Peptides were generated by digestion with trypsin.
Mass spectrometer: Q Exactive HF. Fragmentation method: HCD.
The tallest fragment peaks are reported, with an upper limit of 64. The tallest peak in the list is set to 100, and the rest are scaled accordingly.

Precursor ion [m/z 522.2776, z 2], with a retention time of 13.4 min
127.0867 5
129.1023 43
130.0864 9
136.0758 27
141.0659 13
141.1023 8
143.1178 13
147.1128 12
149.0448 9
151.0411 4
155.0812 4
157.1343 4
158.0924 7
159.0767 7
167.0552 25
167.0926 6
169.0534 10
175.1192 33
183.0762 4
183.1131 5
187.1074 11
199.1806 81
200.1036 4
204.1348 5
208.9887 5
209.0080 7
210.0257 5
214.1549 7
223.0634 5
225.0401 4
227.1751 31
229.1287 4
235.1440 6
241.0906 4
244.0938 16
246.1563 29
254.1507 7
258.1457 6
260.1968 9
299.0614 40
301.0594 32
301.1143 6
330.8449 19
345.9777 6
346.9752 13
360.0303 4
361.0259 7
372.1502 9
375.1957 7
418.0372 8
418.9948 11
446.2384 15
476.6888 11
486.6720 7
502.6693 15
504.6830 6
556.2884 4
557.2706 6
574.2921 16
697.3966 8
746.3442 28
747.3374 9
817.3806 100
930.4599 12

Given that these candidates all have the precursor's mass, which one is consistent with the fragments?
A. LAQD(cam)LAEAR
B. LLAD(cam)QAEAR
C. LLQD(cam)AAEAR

B = LLAD(cam)QAEAR. Matched ions (b and y): 5 for A, 9 for B and 7 for C.

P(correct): 0.90
Explained peaks: 175.1192 -> y1; 246.1563 -> y2; 375.1957 -> y3; 446.2384 -> y4; 574.2921 -> y5; 746.3442 -> y6; 817.3806 -> y7; 930.4599 -> y8; 227.1751 -> b2; 158.0924 -> y1-NH3; 229.1287 -> y2-NH3; 556.2884 -> y5-H2O; 557.2706 -> y5-NH3; 199.1806 -> a2; 200.1036 -> QA internal; 244.0938 -> AD(cam) internal; 301.1143 -> D(cam)Q internal; 372.1502 -> AD(cam)Q internal